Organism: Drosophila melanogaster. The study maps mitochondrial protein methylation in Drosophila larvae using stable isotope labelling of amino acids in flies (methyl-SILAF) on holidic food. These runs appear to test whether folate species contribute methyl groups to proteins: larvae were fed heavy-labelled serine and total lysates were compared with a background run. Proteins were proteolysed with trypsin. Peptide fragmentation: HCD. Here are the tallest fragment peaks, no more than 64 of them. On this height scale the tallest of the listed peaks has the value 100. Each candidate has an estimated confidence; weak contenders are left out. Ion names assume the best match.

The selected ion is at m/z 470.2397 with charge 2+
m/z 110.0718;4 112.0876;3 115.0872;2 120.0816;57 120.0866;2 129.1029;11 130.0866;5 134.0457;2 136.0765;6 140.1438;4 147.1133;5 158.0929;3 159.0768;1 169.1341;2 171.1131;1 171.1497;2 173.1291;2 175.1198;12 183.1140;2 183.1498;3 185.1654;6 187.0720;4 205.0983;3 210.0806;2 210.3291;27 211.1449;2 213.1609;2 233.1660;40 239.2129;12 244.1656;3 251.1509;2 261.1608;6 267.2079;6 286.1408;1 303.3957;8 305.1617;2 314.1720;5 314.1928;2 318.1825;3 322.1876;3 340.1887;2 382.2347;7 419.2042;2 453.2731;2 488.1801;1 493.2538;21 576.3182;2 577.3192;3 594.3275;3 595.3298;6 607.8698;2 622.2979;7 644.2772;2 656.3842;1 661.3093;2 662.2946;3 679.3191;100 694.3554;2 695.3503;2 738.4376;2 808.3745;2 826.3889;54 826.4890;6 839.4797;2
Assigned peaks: imm(R-17) 112.0876; imm(F) 120.0816; y1-17 158.0929; internal GE-28 159.0768; y1 175.1198; internal GE 187.0720; internal FG 205.0983; a2 233.1660; b2 261.1608; y2-17 305.1617; b3 318.1825; y2 322.1876; y3-17 419.2042; y4 493.2538; y5 622.2979; y6-18 661.3093; y6-17 662.2946; y6 679.3191; y7-18 808.3745; y7 826.3889
Candidate: IFGEGNFR, 0.99
Mods: none | Molecular formula: C43H62N12O12 | Calculated mass: 938.4610 Da | Intensity explained: 65% | Cleavages seen: 6 of 7 | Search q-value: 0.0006